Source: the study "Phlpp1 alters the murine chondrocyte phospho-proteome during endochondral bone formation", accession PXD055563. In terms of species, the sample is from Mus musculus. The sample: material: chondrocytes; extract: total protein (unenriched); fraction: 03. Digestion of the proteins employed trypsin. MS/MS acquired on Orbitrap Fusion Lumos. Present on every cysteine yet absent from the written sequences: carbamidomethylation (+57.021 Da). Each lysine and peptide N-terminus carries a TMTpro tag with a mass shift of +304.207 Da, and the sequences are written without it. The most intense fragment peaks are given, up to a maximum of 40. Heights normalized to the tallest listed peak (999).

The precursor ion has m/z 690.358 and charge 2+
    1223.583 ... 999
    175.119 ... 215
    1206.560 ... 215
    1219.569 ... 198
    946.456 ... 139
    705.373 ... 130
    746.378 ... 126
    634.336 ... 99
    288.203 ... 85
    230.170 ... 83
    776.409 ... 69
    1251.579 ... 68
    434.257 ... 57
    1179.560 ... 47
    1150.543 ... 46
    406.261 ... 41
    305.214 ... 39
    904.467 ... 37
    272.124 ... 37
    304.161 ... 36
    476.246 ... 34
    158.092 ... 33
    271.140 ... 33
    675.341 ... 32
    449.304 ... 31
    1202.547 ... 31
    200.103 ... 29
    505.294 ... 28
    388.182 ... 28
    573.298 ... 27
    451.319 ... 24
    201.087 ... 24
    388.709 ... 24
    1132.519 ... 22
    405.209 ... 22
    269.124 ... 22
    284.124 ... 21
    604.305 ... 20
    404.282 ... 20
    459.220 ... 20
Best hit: EAEAAQATER, very high, 99%
Modifications: only the fixed ones | Bonds covered: 9 of 9 | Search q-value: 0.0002 | Source protein: Programmed cell death 7 (Pdcd7, Q3U2X6) | Position in protein: 260-269 | Protein's organism: Mus musculus | Stretches of unproven order: none
Assignments: 158.092 (y1-NH3+) | 175.119 (y1+) | 271.140 (AAQ internal) | 272.124 (AEA internal) | 304.161 (y2+) | 305.214 (cleaved tag) | 388.182 (y3-NH3+) | 405.209 (y3+) | 406.261 (a1+) | 434.257 (b1+) | 459.220 (y4-NH3+) | 476.246 (y4+) | 505.294 (b2+) | 604.305 (y5+) | 634.336 (b3+) | 675.341 (y6+) | 705.373 (b4+) | 746.378 (y7+) | 776.409 (b5+) | 904.467 (b6+) | 946.456 (y9+)